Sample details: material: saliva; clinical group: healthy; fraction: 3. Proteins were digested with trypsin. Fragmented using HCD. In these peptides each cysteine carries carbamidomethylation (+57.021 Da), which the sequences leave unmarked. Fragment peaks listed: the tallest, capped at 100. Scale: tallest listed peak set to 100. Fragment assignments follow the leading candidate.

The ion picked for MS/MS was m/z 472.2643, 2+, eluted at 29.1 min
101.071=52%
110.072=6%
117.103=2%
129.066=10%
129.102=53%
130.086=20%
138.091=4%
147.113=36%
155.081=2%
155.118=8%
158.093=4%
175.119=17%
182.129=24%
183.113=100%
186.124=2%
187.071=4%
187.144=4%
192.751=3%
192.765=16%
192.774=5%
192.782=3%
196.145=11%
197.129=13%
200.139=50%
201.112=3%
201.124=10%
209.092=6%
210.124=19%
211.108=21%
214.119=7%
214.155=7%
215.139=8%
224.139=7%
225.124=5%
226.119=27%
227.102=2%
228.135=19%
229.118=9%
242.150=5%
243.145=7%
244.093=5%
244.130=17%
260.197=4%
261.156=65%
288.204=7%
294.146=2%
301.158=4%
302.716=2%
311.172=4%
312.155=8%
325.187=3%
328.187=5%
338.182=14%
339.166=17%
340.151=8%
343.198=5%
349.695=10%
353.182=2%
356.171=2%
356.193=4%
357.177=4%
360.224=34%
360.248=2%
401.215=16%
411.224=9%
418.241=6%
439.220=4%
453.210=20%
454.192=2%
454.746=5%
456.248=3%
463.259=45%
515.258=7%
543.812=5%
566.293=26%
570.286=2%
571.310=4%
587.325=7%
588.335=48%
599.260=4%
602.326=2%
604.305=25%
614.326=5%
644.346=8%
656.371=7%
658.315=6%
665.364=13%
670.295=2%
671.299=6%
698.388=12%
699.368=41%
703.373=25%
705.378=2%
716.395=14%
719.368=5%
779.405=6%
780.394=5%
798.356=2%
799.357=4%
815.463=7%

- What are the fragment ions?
  y1 +K at 147.11, y2 +N at 261.16, y3 +V at 360.22, y5 +N[+0.9840]L at 588.34, y6 +Q at 716.40, y7 +V at 815.46, b2 +QV at 228.14, b3 +Q at 356.19, y1-H2O at 129.10, y1-NH3 at 130.09, y2-H2O at 243.15, y2-NH3 at 244.13, y3-NH3 at 343.20, y5-NH3 at 571.31, y6-NH3 at 699.37, b2-H2O at 210.12, b2-NH3 at 211.11, b3-H2O at 338.18, b3-NH3 at 339.17, b4-H2O at 453.21, b4-NH3 at 454.19, b5-H2O at 566.29, b6-H2O at 665.36, b7-H2O at 779.41, b7-NH3 at 780.39, a1 at 101.07, a2 at 200.14, parent-H2O++ at 463.26, internal-VN-CO at 186.12, internal-N[+0.9840]L-CO at 201.12, internal-VN at 214.12, internal-N[+0.9840]L at 229.12, internal-QN[+0.9840] at 244.09, internal-N[+0.9840]LV at 328.19, internal-QN[+0.9840]L at 357.18, internal-VQN[+0.9840]L at 456.25

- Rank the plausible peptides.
  QVQN[+0.9840]LVNK (almost certain)

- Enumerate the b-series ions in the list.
  b2 and b3.

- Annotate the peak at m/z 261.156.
  What appears at m/z 261.156 is y2, namely the last 2 residues (NK), charge 1+.

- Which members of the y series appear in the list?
  y1, y2, y3, y5, y6 and y7.

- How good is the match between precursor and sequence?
  The m/z calculates to 472.2640, so the error is +0.6 ppm.